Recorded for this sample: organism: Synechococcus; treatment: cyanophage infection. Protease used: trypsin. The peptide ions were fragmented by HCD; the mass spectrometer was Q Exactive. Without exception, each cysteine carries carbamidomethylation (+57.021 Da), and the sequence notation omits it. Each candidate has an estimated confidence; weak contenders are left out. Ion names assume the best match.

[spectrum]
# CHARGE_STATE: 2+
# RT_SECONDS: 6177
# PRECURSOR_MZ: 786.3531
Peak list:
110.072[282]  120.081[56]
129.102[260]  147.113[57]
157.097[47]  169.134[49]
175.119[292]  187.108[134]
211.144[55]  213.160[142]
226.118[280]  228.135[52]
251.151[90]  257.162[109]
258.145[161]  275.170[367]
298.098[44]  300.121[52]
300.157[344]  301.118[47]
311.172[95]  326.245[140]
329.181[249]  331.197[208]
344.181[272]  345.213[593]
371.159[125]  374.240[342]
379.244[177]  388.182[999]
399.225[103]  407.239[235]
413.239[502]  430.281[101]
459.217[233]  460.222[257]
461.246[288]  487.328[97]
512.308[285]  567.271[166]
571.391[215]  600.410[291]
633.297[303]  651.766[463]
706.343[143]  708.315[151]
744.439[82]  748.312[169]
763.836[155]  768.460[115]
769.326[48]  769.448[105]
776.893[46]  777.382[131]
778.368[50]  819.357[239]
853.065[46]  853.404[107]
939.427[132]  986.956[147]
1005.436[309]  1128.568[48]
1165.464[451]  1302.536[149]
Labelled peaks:
y1 +R	175.12
y4 +GTQ	461.25
y6 +GD	633.30
y7 +N[Deamidated]	748.31
y8 +A	819.36
y9 +W	1005.44
y10 +C	1165.46
y11 +H	1302.54
y11^2	651.77
y12^2 +L	708.32
b2 +GV	157.10
b4 +LH	407.24
b5 +C	567.27
a2	129.10
a4	379.24
imm H	110.07
Leading candidate: GVLHCWAN[Deamidated]GDGTQR, probability 0.99
Theoretical neutral mass: 1570.6947 Da
Mass error: -1.9 ppm
Neutral mass: 1570.692 Da
Order not shown by the fragments: G1-V2, G9-D10, G11-Q13